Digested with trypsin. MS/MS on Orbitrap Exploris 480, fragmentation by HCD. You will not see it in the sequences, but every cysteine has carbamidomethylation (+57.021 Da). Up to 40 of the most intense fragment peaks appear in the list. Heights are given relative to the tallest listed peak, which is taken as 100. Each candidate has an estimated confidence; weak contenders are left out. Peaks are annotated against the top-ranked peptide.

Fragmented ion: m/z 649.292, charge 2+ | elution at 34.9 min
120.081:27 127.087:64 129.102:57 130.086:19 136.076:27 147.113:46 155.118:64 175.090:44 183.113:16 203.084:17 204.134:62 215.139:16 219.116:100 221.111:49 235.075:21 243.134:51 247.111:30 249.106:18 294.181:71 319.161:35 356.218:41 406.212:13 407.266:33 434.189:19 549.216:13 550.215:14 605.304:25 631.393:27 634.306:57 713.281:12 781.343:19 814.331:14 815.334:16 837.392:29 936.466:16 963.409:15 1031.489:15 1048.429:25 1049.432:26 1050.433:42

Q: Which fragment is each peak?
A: 147.113: y1 +K; 406.212: y3 +MQ; 634.306: y5 +PM; 781.343: y6 +M(ox); 203.084: b2 +AM; 129.102: y1-H2O; 130.086: y1-NH3; 175.090: a2

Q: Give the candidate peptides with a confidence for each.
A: AMNSLM(ox)PMMQK (very strong)